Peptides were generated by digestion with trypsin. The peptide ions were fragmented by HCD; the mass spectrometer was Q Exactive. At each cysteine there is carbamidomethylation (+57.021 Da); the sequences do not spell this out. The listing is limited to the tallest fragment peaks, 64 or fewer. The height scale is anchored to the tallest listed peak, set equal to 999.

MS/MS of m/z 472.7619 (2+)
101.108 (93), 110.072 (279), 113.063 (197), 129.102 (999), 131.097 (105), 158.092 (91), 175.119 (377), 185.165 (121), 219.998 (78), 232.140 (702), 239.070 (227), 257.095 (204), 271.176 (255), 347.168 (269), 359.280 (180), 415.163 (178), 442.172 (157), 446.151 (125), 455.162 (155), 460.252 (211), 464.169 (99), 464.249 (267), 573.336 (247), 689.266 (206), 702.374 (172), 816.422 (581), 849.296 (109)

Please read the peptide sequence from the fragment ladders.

Precursor m/z 472.7619 at 2+ works out to 943.509 Da neutral mass.

We read the y series from the C-terminus, starting from water plus a proton (19.018):
y1 175.119: +156.101 = R
y2 232.140: +57.021 = G
y3 347.168: +115.028 = perhaps D
y4 460.252: +113.084 = L/I
y5 573.336: +113.084 = L/I
y6 702.374: +129.038 = E
y7 816.422: +114.048 = N
From the end of the y ladder to the whole peptide (MH+): 128.09 = K

Reading, N- to C-terminus: KNELL(115.028 Da)GR (unresolved stretches are given as masses). L stands for leucine or isoleucine, which have the same mass.

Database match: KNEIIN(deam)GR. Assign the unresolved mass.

115.028 = N(deam) (calculated 115.027)
Its calculated mass is 943.509 Da, and the precursor gives 943.509.

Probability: 99%
Fragment assignments: 101.11 a1+, 158.09 y1-NH3+, 175.12 y1+, 232.14 y2+, 347.17 y3+, 460.25 y4+, 464.25 p-NH3++, 573.34 y5+, 702.37 y6+, 816.42 y7+